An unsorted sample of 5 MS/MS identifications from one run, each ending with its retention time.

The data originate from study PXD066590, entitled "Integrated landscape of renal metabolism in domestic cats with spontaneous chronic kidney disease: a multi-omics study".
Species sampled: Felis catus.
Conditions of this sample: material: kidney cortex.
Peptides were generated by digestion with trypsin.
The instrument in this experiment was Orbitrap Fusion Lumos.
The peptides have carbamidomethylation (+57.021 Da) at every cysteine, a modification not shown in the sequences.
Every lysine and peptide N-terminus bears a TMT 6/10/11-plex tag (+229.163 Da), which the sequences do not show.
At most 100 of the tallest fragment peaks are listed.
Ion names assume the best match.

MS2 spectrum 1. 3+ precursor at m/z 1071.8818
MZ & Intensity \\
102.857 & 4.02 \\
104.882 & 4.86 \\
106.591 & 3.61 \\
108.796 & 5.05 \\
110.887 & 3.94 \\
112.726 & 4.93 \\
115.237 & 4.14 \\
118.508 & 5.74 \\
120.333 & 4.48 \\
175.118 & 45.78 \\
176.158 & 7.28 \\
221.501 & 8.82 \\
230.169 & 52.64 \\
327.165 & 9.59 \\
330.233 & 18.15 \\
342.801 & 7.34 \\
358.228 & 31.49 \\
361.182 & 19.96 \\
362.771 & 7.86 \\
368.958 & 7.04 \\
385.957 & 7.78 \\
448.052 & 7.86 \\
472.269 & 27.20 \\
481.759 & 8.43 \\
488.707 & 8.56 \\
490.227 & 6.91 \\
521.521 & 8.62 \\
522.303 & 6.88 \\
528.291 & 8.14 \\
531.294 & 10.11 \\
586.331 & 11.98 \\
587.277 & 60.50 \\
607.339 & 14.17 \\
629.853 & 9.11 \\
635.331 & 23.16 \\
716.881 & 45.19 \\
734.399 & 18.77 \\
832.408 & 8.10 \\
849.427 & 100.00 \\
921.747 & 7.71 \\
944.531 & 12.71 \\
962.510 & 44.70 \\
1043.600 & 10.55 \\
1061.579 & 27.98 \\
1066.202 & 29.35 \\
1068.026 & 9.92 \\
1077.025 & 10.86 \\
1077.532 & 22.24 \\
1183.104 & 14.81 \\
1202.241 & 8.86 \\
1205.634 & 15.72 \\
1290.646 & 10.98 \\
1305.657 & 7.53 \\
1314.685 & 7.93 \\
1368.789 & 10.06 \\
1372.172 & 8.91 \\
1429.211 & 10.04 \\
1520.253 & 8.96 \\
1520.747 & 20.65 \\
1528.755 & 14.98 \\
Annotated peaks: y1 +R at 175.118, y3 +AD at 361.182, y4 +E at 490.227, y5 +P at 587.277, y6 +K at 944.531, y7 +V at 1043.600, y7²⁺ at 522.303, y8²⁺ +Q at 586.331, y9²⁺ +S at 629.853, y11²⁺ +SS at 716.881, y19²⁺ at 1077.025, y21²⁺ +LV at 1183.104, b1 +Q at 358.228, b2 +N at 472.269, b3 +Y at 635.331, b4 +V at 734.399, b5 +D at 849.427, b6 +L at 962.510, b7 +V at 1061.579, b9 +SG at 1205.634, b25²⁺ at 1520.253, y19-H2O²⁺ at 1068.026, b5-NH3 at 832.408, b21-NH3²⁺ at 1305.657, a1 at 330.233, a3 at 607.339, parent-NH3³⁺ at 1066.202, intact tag at 230.169, y19²⁺ M+1 at 1077.532, b25²⁺ M+1 at 1520.747
Possible sequences:
1. QNYVDLVSGLSSSSDSSSQVKPEADR (99%)
Elution time: 113.9 minutes

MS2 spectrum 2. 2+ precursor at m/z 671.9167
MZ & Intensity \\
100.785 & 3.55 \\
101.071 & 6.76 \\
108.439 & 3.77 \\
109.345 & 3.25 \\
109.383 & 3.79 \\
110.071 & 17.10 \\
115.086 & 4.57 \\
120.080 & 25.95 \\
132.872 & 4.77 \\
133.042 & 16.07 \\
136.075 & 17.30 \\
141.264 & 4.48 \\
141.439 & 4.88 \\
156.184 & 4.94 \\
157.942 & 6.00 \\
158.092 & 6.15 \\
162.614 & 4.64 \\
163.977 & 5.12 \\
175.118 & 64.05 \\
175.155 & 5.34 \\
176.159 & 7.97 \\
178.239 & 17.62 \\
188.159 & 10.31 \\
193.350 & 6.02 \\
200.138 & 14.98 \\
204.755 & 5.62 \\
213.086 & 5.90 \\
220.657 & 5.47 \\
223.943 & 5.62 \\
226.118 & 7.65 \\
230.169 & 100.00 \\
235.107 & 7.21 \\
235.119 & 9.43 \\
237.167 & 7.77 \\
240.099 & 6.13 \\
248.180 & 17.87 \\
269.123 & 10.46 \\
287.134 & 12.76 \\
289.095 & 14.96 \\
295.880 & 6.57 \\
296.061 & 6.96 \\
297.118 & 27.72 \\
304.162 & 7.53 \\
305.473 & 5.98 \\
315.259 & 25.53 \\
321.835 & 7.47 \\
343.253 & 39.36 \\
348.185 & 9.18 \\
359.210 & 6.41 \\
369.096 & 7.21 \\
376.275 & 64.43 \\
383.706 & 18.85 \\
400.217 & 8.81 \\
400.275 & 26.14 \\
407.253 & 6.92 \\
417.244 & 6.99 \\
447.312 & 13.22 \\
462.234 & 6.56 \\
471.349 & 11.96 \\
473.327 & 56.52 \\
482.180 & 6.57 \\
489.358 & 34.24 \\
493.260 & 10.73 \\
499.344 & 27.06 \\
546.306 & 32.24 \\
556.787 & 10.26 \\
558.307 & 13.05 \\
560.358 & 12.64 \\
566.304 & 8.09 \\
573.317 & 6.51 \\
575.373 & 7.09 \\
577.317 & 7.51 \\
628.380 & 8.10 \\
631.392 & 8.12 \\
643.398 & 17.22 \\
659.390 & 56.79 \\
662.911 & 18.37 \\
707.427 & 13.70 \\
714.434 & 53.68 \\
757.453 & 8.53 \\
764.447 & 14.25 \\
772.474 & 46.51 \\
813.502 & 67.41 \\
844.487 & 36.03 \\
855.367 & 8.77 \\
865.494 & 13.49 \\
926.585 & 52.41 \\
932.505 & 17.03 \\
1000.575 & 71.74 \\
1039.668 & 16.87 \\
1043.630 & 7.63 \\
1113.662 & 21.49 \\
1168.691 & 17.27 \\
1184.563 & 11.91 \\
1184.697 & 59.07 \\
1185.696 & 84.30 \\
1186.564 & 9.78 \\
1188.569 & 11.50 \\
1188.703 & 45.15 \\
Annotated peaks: y1 +R at 175.118, y2 +E at 304.162, y3 +L at 417.244, y7 at 757.453, y8 +S at 844.487, y10 +GV at 1000.575, b1 +L at 343.253, b2 +G at 400.275, b3 +V at 499.344, b5 +SG at 643.398, b6 +A at 714.434, b7 +V at 813.502, b8 +L at 926.585, b9 +L at 1039.668, y1-NH3 at 158.092, y2-NH3 at 287.134, y3-NH3 at 400.217, a1 at 315.259, a3 at 471.349, parent-H2O²⁺ at 662.911, intact tag at 230.169
Possible sequences:
1. LGVSGAVLLER (99%)
Elution time: 113.0 minutes

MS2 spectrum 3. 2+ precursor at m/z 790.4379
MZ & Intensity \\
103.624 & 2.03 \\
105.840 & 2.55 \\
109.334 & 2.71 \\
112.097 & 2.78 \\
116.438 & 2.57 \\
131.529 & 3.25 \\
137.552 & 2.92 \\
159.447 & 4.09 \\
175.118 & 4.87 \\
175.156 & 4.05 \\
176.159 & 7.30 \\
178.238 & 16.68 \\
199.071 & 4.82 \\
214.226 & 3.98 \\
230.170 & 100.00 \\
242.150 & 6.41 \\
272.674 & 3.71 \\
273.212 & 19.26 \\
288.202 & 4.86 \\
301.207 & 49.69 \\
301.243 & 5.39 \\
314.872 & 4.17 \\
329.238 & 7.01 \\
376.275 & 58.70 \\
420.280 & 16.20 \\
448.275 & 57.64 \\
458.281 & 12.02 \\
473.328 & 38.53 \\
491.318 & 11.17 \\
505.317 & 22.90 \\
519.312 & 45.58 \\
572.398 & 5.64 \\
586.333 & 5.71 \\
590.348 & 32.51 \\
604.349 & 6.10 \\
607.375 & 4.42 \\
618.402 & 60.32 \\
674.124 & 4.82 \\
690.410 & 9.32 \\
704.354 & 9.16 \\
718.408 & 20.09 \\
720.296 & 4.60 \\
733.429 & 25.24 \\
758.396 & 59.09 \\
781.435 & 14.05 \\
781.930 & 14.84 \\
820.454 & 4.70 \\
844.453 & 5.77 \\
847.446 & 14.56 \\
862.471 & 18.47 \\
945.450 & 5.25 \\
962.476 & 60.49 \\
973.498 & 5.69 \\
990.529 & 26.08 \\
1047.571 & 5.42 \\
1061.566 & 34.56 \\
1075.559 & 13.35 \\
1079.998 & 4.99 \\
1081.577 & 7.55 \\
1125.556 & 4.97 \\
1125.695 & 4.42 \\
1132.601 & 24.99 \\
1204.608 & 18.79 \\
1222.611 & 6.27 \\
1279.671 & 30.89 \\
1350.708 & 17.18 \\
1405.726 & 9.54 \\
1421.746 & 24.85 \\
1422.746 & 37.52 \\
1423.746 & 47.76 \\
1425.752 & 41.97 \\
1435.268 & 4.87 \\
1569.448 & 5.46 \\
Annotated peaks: y1 +K at 376.275, y2 +E at 505.317, y3 +L at 618.402, y4 +D at 733.429, y5 +E at 862.471, y6 +Q at 990.529, y7 +A at 1061.566, y8 +A at 1132.601, y9 +F at 1279.671, b1 +A at 301.207, b2 +F at 448.275, b3 +A at 519.312, b4 +A at 590.348, b5 +Q at 718.408, b6 +E at 847.446, b7 +D at 962.476, b8 +L at 1075.559, b9 +E at 1204.608, y5-H2O at 844.453, y6-NH3 at 973.498, b7-NH3 at 945.450, a1 at 273.212, a2 at 420.280, a3 at 491.318, a5 at 690.410, a8 at 1047.571, parent-H2O²⁺ at 781.435, parent-NH3²⁺ at 781.930, intact tag at 230.170
Possible sequences:
1. AFAAQEDLEK (99%)
Elution time: 71.8 minutes

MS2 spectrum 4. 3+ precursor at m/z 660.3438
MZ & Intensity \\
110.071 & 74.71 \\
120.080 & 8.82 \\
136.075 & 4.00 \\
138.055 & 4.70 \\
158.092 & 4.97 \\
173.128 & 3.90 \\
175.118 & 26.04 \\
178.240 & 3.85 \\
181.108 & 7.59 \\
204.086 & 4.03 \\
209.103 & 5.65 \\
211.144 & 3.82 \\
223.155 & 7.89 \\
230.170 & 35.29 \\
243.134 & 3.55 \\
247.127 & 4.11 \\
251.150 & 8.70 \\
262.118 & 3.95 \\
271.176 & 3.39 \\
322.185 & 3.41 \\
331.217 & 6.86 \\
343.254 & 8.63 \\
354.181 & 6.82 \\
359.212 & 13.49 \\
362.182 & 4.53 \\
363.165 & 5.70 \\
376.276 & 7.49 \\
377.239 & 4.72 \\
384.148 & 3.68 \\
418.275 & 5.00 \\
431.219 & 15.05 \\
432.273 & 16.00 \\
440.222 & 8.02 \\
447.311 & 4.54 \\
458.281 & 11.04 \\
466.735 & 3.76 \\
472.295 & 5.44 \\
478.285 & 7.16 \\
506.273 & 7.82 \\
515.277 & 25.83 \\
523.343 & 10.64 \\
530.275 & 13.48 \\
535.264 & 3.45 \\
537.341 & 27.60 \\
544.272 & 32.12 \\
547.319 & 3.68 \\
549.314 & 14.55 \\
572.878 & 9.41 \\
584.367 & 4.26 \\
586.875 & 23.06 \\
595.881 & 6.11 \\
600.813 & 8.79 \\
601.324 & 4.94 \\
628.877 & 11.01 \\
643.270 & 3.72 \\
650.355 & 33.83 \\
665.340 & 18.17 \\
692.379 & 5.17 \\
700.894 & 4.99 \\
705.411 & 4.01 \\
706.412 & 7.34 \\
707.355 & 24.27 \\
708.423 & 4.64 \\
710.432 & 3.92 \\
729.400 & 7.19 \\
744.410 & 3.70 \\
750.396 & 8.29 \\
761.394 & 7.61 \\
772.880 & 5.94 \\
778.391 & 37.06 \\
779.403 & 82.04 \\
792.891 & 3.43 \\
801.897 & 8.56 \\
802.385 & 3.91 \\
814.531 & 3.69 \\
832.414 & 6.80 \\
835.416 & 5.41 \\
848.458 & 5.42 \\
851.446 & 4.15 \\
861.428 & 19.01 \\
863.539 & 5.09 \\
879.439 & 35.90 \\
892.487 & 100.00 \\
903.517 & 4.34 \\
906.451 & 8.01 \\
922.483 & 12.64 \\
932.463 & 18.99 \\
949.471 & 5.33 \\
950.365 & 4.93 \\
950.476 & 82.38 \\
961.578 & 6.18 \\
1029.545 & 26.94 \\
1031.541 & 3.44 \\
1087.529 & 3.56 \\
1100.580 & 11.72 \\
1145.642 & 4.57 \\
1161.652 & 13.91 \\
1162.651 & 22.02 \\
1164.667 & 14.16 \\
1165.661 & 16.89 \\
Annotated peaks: y1 +R at 175.118, y5 at 549.314, y6 +T at 650.355, y7 +E at 779.403, y8 +L at 892.487, y9 +H at 1029.545, y9²⁺ at 515.277, y10 +A at 1100.580, y11²⁺ +T at 601.324, y16²⁺ at 801.897, b1 +F at 377.239, b2 +T at 478.285, b5 +GDG at 707.355, b6 +A at 778.391, b7 +T at 879.439, b8 +A at 950.476, b9 +H at 1087.529, b9²⁺ at 544.272, b10²⁺ +L at 600.813, b11²⁺ +E at 665.340, b14²⁺ +TGG at 772.880, y1-NH3 at 158.092, y2-NH3 at 271.176, y7-H2O at 761.394, y9-H2O²⁺ at 506.273, y16-H2O²⁺ at 792.891, b7-H2O at 861.428, b8-H2O at 932.463, b9-H2O²⁺ at 535.264, a6 at 750.396, a7 at 851.446, a8 at 922.483, int. AH-CO at 181.108, int. AH at 209.103, int. HL-CO at 223.155, int. LE at 243.134, int. HL at 251.150, int. GGF at 262.118, int. AHL at 322.185, int. TGGF at 363.165, H immonium at 110.071, F immonium at 120.080, intact tag at 230.170
Possible sequences:
1. FTGDGATAHLETGGFIR (99%)
Elution time: 93.1 minutes

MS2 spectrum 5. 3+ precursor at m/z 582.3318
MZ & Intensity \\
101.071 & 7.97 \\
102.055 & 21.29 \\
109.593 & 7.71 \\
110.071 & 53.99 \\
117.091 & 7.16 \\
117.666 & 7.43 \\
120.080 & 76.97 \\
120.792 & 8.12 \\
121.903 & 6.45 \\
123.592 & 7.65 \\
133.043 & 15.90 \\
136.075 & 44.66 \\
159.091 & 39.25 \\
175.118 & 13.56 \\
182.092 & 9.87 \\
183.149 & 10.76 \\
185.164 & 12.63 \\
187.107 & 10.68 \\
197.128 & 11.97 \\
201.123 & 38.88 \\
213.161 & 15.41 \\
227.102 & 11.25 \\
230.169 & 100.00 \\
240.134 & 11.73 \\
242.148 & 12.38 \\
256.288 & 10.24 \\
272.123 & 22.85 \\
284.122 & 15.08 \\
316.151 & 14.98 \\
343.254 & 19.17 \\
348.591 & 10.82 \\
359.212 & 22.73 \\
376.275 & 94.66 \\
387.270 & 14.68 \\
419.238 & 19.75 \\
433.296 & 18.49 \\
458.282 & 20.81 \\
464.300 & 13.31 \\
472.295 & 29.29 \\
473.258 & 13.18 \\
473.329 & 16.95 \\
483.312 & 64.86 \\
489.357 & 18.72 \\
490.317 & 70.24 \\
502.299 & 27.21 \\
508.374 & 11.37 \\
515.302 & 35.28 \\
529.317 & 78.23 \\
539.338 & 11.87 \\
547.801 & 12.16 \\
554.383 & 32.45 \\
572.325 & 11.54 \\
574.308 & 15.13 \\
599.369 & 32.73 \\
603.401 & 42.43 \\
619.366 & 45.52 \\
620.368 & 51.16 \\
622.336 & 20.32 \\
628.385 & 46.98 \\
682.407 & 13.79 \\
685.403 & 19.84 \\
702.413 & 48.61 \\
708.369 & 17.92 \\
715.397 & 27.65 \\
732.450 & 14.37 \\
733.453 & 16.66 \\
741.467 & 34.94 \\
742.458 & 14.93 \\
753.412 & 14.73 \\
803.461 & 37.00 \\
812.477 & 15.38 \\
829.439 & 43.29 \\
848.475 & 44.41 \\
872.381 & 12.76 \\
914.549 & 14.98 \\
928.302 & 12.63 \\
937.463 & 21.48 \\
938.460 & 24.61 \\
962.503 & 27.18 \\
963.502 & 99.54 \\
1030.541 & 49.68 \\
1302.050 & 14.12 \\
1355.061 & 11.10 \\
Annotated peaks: y1 +R at 175.118, y3 +LV at 387.270, y4 +D at 502.299, y6 +SI at 702.413, y7 +T at 803.461, b1 +E at 359.212, b2 +V at 458.282, b3 +A at 529.317, b4 +W at 715.397, b5 +N at 829.439, E immonium at 102.055, W immonium at 159.091, intact tag at 230.169
Possible sequences:
1. EVAWNLTSIDLVR (99%)
Elution time: 146.4 minutes